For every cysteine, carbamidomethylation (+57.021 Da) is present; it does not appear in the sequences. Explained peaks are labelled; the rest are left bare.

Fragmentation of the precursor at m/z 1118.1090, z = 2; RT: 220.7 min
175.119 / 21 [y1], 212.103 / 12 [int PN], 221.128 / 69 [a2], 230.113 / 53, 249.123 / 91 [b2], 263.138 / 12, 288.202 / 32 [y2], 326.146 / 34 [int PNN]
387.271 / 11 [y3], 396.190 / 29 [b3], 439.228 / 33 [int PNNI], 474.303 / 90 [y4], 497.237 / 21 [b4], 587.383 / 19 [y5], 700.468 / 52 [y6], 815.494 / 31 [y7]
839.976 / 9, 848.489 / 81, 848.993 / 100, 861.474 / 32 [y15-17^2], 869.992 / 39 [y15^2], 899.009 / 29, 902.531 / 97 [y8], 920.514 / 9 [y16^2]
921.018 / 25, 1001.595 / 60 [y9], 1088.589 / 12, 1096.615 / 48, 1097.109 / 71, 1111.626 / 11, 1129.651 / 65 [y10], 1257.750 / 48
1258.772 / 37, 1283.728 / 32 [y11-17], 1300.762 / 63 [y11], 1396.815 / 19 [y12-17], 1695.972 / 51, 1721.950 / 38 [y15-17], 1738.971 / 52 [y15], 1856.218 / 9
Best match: TFFTPNNIK(+43.01)QVSDLISVLR (confidence 99%)
Modifications: carbamylation on K9 | Organism: Homo sapiens | Observed mass: 2234.203 Da | Order taken from the database: T1-F2, P5-I8

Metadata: This sample is of Homo sapiens origin. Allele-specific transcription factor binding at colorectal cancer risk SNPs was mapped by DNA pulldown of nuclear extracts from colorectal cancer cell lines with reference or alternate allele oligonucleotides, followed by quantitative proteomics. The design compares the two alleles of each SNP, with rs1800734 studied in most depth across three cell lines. The sample: strain: LoVo. For these spectra the fragmentation method was HCD.